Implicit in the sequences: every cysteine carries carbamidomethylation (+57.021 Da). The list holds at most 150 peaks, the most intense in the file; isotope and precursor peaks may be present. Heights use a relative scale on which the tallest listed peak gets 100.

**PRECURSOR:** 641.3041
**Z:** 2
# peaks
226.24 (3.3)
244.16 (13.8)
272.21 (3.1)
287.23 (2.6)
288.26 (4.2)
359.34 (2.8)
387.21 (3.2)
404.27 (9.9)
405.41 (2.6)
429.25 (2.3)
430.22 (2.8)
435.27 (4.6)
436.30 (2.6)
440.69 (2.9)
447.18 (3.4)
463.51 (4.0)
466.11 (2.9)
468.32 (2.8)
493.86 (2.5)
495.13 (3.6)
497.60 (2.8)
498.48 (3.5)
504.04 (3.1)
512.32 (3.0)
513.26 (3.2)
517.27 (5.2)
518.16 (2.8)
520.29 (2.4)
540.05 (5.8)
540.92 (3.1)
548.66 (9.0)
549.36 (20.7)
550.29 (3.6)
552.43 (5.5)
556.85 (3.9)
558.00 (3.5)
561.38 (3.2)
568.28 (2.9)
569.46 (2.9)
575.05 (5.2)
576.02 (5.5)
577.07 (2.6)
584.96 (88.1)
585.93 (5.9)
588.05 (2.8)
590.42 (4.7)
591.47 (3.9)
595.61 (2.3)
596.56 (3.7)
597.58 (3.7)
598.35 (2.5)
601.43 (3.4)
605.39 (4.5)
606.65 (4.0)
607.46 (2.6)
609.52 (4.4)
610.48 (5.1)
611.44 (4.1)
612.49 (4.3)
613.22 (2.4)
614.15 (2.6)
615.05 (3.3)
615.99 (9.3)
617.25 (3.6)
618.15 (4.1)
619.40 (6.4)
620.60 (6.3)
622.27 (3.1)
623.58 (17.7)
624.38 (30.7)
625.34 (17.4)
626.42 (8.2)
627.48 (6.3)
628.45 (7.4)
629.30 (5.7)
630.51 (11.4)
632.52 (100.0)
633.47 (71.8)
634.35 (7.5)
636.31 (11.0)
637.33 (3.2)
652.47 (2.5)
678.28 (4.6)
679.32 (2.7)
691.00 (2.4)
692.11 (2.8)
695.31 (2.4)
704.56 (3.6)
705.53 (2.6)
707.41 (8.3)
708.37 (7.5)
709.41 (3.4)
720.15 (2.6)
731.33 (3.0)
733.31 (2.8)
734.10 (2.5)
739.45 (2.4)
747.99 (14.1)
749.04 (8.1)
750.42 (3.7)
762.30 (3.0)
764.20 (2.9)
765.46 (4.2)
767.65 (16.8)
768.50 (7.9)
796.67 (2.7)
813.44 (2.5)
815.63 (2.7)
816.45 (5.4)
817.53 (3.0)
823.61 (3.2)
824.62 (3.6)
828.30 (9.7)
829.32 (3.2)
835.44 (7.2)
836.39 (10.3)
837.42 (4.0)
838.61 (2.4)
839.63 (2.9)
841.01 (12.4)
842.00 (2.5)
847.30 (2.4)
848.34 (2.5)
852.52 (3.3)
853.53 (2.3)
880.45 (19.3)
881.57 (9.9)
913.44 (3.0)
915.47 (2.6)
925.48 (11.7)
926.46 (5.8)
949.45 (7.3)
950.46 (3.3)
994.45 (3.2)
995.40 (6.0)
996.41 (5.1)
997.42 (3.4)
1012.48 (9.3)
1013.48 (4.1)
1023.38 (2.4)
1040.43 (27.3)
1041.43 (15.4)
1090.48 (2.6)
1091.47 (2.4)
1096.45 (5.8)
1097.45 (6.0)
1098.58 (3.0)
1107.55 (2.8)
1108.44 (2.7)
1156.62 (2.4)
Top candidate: GQTCQASNFLR, probability 99%
Mods: only the fixed ones | Formula: C52H84N18O18S | Error: +0.4 ppm | Cleavages seen: 9 of 10 | Source protein: PAN2-PAN3 deadenylation complex catalytic subunit PAN2 (PAN2, K1PF10) | Position in protein: 613-623 | Neutral mass: 1280.594 Da
Identified fragments:
| m/z | ion |
|---|---|
| 288.26 | y2 |
| 435.27 | y3 |
| 549.36 | y4 |
| 636.31 | y5 |
| 707.41 | y6 |
| 835.44 | y7 |
| 548.66 | y9^2+ |
| 287.23 | b3 |
| 447.18 | b4 |
| 733.31 | b7 |
| 847.30 | b8 |
| 994.45 | b9 |
| 1107.55 | b10 |
| 429.25 | b4-H2O |
| 430.22 | b4-NH3 |
| 632.52 | prec-H2O^2+ |
| 550.29 | y4 13C |
| 637.33 | y5 13C |

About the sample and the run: Material from Magallana gigas was analysed. Experimental condition: material: gill mitochondria; extract: phosphoprotein-enriched mitochondrial proteins. The proteins had been digested by trypsin. MS2 resolution: low (0.5 m/z tolerance).